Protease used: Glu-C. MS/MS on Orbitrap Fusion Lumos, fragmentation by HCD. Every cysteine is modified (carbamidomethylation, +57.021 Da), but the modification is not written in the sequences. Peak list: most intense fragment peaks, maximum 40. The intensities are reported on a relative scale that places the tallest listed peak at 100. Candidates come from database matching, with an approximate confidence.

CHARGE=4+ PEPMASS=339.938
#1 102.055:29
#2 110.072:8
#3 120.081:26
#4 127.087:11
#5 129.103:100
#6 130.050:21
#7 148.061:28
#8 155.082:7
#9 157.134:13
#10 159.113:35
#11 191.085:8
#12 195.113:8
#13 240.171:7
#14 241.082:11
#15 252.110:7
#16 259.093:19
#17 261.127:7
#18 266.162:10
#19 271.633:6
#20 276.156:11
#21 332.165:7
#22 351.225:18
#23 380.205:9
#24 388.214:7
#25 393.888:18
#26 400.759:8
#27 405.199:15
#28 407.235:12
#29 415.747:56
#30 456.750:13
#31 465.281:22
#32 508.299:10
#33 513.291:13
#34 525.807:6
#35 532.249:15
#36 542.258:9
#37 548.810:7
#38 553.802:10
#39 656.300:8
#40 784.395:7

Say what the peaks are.
148.061 y1 +E, 405.199 y3 +KE, 542.258 y4 +H, 271.633 y4++, 656.300 y5 +N, 784.395 y6 +K, 456.750 y7++ +K, 513.291 y8++ +L, 548.810 y9++ +A, 261.127 b2 +LM[+15.9949], 332.165 b3 +A, 351.225 b6++ +LKK, 130.050 y1-H2O, 259.093 y2-H2O, 380.205 int KNH, 508.299 int KKNH, 102.055 Imm-E, 110.072 Imm-H

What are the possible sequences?
LM[+15.9949]ALKKNHKEE [confident, 99%]

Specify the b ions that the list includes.
b2, b3 and b6.